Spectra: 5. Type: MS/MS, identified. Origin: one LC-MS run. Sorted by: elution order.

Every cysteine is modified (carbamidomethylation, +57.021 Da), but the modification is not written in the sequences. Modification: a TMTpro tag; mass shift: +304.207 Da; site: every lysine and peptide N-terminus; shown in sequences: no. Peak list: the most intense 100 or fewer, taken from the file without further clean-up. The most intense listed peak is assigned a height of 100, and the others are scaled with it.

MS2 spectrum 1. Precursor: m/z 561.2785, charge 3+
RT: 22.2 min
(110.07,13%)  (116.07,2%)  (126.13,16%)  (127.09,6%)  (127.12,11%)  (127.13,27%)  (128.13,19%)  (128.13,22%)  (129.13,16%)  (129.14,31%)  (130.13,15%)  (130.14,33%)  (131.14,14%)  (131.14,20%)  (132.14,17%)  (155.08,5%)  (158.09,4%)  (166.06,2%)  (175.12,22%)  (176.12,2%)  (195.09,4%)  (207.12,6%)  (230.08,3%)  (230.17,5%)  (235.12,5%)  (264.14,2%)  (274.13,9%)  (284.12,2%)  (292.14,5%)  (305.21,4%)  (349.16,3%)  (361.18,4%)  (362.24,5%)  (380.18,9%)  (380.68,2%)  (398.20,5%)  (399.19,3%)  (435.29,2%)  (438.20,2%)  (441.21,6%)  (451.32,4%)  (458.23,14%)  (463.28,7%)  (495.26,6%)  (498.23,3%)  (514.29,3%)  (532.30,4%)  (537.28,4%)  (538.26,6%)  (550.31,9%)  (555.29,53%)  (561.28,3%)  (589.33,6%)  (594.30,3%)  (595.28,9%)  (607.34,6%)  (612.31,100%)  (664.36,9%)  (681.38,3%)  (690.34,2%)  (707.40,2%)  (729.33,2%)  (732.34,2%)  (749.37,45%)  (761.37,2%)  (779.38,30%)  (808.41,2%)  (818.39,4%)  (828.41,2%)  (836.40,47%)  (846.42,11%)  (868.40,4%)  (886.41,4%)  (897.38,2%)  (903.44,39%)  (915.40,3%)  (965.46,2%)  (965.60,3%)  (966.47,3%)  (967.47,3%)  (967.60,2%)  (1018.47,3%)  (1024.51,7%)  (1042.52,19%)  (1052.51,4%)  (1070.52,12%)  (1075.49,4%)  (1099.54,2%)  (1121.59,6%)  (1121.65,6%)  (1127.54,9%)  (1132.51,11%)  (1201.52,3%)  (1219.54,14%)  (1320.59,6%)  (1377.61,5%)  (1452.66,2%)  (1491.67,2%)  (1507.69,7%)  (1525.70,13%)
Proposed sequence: GTSGGDGPHGPPGER
Probability: 99%
Annotated peaks:
- y6, 612.31
- y5, 555.29
- b7, 836.40
- y7, 749.37
- y9, 903.44
- reporter, 130.14
- reporter, 129.14
- b6, 779.38
- reporter, 127.13
- y1, 175.12
- reporter, 128.13
- reporter, 131.14
- reporter, 128.13
- a9, 1042.52
- reporter, 132.14
- reporter, 126.13
- reporter, 129.13
- reporter, 130.13
- y4, 458.23
- y13, 1219.54
- reporter, 131.14
- H immonium, 110.07
- b9, 1070.52
- y8, 846.42
- y12, 1132.51
- reporter, 127.12
- b10, 1127.54
- b3, 550.31
- y6-NH3, 595.28
- b5, 664.36
- b2, 463.28
- y14, 1320.59
- y5-NH3, 538.26
- internal GP-CO, 127.09
- y4-NH3, 441.21
- internal PH-CO, 207.12
- b4-H2O, 589.33
- b4, 607.34
- internal GPH, 292.14
- internal PH, 235.12
- b1, 362.24
- internal GP, 155.08
- b3-H2O, 532.30
- y1-NH3, 158.09
- cleaved tag, 305.21
- y3, 361.18
- internal HG, 195.09
- b7-H2O, 818.39
- y5-H2O, 537.28
- b9-H2O, 1052.51
- y11, 1075.49
- parent³⁺, 561.28
- y6-H2O, 594.30
- internal GPHG, 349.16
- y10, 1018.47
- y13-H2O, 1201.52
- internal GGD, 230.08
- y7-NH3, 732.34
- internal PGE, 284.12
- b6-H2O, 761.37
- a7, 808.41
- a10, 1099.54
- y8-H2O, 828.41
- y1 isotope, 176.12
- a2, 435.29

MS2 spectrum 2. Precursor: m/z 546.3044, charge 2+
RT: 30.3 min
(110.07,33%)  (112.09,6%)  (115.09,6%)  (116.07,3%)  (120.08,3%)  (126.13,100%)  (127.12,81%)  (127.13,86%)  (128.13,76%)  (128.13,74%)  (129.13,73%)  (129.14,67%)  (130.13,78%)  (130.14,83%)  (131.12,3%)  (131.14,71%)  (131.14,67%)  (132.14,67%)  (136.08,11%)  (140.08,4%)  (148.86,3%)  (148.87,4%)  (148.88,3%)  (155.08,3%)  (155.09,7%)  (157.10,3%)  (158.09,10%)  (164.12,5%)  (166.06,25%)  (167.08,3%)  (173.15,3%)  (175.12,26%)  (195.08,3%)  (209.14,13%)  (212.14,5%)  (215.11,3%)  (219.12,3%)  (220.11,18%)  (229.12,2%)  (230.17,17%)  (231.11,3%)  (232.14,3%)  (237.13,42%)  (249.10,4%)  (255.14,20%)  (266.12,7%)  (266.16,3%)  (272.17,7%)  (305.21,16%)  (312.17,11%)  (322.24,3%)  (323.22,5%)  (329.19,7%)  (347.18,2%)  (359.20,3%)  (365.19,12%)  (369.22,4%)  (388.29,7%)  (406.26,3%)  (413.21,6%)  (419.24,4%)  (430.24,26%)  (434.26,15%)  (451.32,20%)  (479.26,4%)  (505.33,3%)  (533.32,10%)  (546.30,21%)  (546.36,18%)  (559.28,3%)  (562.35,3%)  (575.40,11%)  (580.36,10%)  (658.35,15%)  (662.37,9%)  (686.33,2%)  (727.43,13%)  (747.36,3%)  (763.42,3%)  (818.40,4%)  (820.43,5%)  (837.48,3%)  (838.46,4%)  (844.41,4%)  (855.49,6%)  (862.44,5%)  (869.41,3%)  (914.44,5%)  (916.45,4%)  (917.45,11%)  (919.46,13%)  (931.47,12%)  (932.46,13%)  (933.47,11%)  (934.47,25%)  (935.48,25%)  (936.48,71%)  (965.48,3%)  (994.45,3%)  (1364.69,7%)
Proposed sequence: EVETGPR
Probability: 99%
Annotated peaks:
- reporter, 126.13
- reporter, 127.13
- reporter, 130.14
- reporter, 127.12
- reporter, 130.13
- reporter, 128.13
- reporter, 128.13
- reporter, 129.13
- reporter, 131.14
- reporter, 131.14
- reporter, 132.14
- reporter, 129.14
- y1, 175.12
- y4, 430.24
- parent²⁺, 546.30
- y2-NH3, 255.14
- cleaved tag, 305.21
- b1, 434.26
- y6, 658.35
- y3-NH3, 312.17
- b2, 533.32
- y1-NH3, 158.09
- b3, 662.37
- y3, 329.19
- y2, 272.17
- y4-NH3, 413.21
- R-NH3 immonium, 112.09
- b5, 820.43
- b4, 763.42
- a1, 406.26
- a2, 505.33
- y5, 559.28

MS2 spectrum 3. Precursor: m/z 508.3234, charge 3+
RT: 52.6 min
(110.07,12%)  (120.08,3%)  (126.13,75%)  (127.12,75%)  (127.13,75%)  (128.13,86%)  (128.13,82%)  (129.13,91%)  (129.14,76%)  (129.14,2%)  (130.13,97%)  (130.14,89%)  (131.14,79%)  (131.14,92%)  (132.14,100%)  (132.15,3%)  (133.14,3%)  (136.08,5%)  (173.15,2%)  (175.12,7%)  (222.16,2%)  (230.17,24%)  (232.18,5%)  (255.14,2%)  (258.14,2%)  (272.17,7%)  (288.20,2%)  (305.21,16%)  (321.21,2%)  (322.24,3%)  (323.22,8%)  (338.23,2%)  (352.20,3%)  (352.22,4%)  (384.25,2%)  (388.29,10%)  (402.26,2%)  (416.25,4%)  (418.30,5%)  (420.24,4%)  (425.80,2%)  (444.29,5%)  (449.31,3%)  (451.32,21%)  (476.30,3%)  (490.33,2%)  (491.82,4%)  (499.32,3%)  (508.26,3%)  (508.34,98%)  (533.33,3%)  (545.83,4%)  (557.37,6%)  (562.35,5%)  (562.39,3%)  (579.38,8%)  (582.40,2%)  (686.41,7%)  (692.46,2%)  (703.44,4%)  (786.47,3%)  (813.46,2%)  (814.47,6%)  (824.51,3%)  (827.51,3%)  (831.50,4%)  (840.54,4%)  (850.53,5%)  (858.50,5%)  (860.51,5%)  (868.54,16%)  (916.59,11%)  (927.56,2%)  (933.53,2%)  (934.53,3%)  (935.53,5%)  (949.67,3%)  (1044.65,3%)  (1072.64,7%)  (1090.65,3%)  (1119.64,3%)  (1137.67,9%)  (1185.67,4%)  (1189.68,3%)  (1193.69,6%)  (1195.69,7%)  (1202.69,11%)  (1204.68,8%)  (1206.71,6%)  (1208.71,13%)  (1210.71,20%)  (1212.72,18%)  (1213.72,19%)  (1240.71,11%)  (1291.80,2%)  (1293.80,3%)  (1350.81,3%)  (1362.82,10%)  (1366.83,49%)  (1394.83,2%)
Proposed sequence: RLEQIQK
Probability: 95%
Annotated peaks:
- reporter, 132.14
- reporter, 130.13
- reporter, 131.14
- reporter, 129.13
- reporter, 130.14
- reporter, 128.13
- reporter, 128.13
- reporter, 131.14
- reporter, 129.14
- reporter, 126.13
- reporter, 127.13
- reporter, 127.12
- y1, 451.32
- cleaved tag, 305.21
- y2, 579.38
- b3-NH3, 686.41
- b6, 1072.64
- b4-NH3, 814.47
- b2-NH3, 557.37
- y2-NH3, 562.35
- b4²⁺, 416.25
- b4, 831.50
- b3²⁺, 352.22
- b3, 703.44
- y6-H2O, 1044.65
- reporter, 132.15
- reporter, 133.14
- b5-NH3, 927.56
- y3, 692.46
- reporter, 129.14

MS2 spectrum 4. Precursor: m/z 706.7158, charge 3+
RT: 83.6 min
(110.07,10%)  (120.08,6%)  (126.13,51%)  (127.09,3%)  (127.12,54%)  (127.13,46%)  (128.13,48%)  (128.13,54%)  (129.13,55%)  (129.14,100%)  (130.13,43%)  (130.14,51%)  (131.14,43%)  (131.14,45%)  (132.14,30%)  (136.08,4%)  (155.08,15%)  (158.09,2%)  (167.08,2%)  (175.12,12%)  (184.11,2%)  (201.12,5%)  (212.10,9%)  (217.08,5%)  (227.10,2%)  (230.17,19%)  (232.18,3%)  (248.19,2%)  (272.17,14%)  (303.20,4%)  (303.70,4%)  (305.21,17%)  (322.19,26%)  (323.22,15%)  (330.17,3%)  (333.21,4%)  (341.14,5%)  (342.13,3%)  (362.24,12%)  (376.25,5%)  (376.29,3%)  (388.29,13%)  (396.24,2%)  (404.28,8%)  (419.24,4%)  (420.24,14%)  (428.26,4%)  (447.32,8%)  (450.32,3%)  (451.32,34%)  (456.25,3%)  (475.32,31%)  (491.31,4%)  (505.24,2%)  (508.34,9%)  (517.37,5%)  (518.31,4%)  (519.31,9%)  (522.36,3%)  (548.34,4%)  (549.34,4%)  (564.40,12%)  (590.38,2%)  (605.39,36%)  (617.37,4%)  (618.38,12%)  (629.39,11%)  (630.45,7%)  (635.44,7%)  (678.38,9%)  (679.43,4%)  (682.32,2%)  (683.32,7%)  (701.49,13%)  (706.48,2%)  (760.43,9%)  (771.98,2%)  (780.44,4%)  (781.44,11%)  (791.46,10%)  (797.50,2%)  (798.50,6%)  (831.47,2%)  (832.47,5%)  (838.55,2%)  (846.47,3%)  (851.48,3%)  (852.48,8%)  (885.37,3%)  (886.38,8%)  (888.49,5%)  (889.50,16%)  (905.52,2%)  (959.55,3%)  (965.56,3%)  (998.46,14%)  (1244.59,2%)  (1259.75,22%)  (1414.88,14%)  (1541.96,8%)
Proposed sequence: GIPGMAGPGGEPGMPGK
Probability: 99%
Annotated peaks:
- reporter, 129.14
- reporter, 129.13
- reporter, 127.12
- reporter, 128.13
- reporter, 126.13
- reporter, 130.14
- reporter, 128.13
- reporter, 127.13
- reporter, 131.14
- reporter, 131.14
- reporter, 130.13
- y3, 605.39
- y1, 451.32
- b2, 475.32
- reporter, 132.14
- cleaved tag, 305.21
- b1, 362.24
- b4, 629.39
- b5, 760.43
- internal GPG, 212.10
- y2, 508.34
- a2, 447.32
- b7, 888.49
- internal PGGE, 341.14
- y2-NH3, 491.31
- y3²⁺, 303.20
- b6, 831.47

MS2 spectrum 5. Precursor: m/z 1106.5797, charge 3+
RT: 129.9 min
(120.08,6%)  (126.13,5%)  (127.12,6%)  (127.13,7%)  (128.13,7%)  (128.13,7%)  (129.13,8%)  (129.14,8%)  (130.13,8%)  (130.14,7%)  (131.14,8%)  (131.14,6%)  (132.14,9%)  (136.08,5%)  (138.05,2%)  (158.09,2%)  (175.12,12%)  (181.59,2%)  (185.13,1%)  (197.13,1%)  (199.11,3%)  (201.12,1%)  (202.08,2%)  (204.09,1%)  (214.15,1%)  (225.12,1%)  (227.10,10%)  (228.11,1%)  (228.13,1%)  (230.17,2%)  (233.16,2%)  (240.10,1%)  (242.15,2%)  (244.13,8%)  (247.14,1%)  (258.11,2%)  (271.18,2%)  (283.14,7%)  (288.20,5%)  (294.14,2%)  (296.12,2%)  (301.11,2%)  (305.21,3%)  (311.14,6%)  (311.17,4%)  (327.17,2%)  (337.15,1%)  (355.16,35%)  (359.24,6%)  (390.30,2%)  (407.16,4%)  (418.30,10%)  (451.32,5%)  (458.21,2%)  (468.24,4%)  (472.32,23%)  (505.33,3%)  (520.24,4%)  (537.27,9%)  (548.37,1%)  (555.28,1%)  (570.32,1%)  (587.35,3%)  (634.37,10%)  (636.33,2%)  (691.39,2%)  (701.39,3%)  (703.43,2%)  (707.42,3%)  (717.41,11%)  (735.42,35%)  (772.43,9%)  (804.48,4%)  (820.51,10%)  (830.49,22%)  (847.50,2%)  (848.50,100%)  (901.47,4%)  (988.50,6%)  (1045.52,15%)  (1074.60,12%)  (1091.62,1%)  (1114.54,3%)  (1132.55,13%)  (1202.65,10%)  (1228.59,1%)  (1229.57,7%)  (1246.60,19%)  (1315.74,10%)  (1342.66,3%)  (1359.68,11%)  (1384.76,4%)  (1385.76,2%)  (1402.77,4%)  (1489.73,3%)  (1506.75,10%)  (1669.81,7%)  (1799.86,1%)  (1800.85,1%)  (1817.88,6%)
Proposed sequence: LSETLPEQLSVFYFLNSGSEANDLALR
Probability: 99%
Annotated peaks:
- b5, 848.50
- b4, 735.42
- internal PEQ, 355.16
- y4, 472.32
- b5-H2O, 830.49
- y12, 1246.60
- y10, 1045.52
- y11, 1132.55
- b7, 1074.60
- y1, 175.12
- y13, 1359.68
- b4-H2O, 717.41
- a5, 820.51
- y14, 1506.75
- b3, 634.37
- b1, 418.30
- internal PE, 227.10
- b9, 1315.74
- b8, 1202.65
- y7, 772.43
- reporter, 132.14
- reporter, 129.13
- reporter, 130.13
- reporter, 131.14
- reporter, 129.14
- reporter, 130.14
- reporter, 128.13
- internal FY-CO, 283.14
- reporter, 128.13
- y12-NH3, 1229.57
- reporter, 127.13
- y15, 1669.81
- F immonium, 120.08
- y3, 359.24
- reporter, 127.12
- internal FY, 311.14
- reporter, 131.14
- y9, 988.50
- reporter, 126.13
- Y immonium, 136.08
- y2, 288.20
- y8, 901.47
- internal LPEQ, 468.24
- b10, 1402.77
- b10-H2O, 1384.76
- cleaved tag, 305.21
- a4, 707.42
- b2, 505.33
- internal PE-CO, 199.11
- y11-H2O, 1114.54
- y5, 587.35
- y6, 701.39
- y14-NH3, 1489.73
- y2-NH3, 271.18
- b10-H2O isotope, 1385.76
- a1, 390.30
- y1-NH3, 158.09
- internal AND, 301.11
- internal EQ, 258.11
- internal FYF, 458.21
- internal QL, 242.15
- internal NS, 202.08
- internal LS, 201.12
- internal PEQ-H2O, 337.15
- y12-H2O, 1228.59
- internal EQ-H2O, 240.10
- internal LN, 228.13
- y5-NH3, 570.32
- internal PEQLS, 555.28
- internal VF, 247.14
- internal LA, 185.13
- y16-NH3, 1799.86
- internal PE isotope, 228.11
- internal QL-CO, 214.15

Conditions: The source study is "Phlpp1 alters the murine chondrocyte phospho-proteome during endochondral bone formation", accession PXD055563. The sample material stems from Mus musculus. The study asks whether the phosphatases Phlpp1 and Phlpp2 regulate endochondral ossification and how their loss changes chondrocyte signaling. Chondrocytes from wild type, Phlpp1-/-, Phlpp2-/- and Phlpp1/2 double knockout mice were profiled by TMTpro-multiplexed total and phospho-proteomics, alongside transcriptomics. Sample details: material: chondrocytes; extract: total protein (unenriched); fraction: 10. Enzyme: trypsin. Analysis was carried out on Orbitrap Fusion Lumos.